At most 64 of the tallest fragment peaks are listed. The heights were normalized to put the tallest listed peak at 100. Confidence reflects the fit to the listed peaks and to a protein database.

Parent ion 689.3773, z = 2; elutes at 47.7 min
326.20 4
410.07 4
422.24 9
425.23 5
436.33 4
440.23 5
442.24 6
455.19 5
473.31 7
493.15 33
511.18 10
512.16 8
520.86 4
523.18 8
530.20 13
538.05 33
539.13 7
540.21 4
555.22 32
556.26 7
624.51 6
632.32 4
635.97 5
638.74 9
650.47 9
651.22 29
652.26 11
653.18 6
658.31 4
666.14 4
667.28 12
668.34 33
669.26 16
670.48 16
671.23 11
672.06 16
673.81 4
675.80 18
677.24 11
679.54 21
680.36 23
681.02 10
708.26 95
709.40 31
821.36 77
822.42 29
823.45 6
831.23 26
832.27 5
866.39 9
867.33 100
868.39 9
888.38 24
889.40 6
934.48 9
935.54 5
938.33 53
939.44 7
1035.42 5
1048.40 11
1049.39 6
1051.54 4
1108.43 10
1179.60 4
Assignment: TPAGLAPTNLSSSR[+6.0201]
Assignment confidence: 99%
Chemical formula: C51[13C]6H98N18O21; Monoisotopic mass: 1376.7355 Da; Precursor error: +3.3 ppm; Explained intensity: 36%; Protein's organism: Mus musculus; Measured neutral mass: 1376.740 Da
Fragment annotation: y4 (442.24); y5 +L (555.22); y6 +N (669.26); y8 +PT (867.33); y9 +A (938.33); y10 +L (1051.54); y11 +G (1108.43); y13++ +PA (638.74); b5 (440.23); b6 +A (511.18); y6-H2O (651.22); b5-H2O (422.24); b6-H2O (493.15); precursor-H2O++ (680.36); y5 isotope (556.26); y8 isotope (868.39); y9 isotope (939.44)

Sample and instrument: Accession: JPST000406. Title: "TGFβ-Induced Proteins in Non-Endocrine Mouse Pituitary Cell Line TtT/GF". Source species: Mus musculus. Recorded for this sample: strain: TtT/GF; material: cultured cells; silac mix: vehicle (light) and TGFβ (heavy); fraction: fraction 24. Digestion of the proteins employed trypsin. Instrument of acquisition: LTQ Orbitrap. MS2 resolution: low (0.5 m/z tolerance).